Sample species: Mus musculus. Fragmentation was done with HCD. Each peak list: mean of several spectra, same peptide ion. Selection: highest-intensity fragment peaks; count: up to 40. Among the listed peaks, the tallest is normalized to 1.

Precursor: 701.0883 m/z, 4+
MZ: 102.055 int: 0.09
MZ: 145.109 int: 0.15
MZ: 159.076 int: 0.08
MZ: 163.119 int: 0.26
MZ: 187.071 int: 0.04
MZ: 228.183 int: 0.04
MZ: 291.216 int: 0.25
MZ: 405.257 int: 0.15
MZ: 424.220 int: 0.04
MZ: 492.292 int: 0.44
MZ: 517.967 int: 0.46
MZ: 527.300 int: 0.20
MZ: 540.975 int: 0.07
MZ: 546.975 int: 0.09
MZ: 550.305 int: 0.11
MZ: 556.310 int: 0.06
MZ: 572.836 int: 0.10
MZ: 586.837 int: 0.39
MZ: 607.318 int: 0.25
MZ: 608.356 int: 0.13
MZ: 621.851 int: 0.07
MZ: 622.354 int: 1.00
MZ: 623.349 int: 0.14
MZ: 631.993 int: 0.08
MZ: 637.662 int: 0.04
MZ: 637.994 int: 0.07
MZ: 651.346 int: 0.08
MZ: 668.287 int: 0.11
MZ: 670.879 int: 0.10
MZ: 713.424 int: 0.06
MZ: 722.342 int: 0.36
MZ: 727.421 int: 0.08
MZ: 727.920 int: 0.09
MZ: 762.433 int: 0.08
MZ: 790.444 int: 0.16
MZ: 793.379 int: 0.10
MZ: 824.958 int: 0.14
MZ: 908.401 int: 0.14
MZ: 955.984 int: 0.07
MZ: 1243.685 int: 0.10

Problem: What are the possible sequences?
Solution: [iTRAQ4plex]-K[iTRAQ4plex]TARPNSEAPLS[Phospho]GSEDADDSNK[iTRAQ4plex]
Chance of being right: 0.85
Could also be: [iTRAQ4plex]-K[iTRAQ4plex]TARPNSEAPLSGS[Phospho]EDADDSNK[iTRAQ4plex] (0.15)
Positional isomers that this scan does not fully resolve.

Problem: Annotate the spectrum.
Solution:
b9++	622.354
y3	492.292
b8++	586.837
y5	722.342
y1	291.216
y4	607.318
b13-H3PO4++	790.444
y2	405.257
whole tag	145.109
y7	908.401
b9	1243.685
y6	793.379
b10++	670.879
imm(E)	102.055
b11++ 13C	727.920
b11++	727.421
int(DA-CO)	159.076
b15+++	631.993
b16-H3PO4++	955.984
int(DA)	187.071